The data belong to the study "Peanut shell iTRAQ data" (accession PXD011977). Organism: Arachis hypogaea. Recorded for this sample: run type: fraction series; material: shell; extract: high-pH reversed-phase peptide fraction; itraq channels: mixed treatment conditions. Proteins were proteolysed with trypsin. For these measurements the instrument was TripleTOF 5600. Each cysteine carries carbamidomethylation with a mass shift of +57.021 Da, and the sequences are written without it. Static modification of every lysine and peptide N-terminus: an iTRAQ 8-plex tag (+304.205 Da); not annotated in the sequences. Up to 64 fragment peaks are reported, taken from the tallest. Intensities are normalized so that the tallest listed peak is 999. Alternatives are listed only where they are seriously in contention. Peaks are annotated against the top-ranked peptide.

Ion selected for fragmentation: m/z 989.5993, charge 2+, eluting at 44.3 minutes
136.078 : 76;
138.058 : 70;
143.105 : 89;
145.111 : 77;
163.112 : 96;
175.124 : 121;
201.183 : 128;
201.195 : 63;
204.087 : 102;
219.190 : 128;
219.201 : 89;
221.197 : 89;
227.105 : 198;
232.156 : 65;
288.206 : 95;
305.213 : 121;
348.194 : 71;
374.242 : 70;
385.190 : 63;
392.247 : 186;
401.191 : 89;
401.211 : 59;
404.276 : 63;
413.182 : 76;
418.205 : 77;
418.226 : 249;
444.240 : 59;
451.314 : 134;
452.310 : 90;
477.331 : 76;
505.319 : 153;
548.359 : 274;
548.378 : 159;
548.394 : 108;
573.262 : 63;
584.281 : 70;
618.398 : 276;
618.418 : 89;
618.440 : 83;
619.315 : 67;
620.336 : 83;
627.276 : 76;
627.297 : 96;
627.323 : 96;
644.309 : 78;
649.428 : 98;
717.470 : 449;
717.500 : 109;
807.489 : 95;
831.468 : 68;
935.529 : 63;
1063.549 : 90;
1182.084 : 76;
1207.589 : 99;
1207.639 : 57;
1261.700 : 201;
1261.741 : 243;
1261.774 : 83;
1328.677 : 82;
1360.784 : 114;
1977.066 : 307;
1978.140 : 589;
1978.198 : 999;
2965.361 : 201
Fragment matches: 451.31 -> y(1); 548.38 -> y(2); 649.43 -> y(3); 807.49 -> y(5); 1261.74 -> y(9); 392.25 -> b(1); 505.32 -> b(2); 618.42 -> b(3); 717.47 -> b(4); 477.33 -> a(2); 305.21 -> whole tag
Match: SLIVPLMLSATPK - 99%
Mass error: -16.0 ppm
Residues the ladder does not order: P5-L8, S9-A10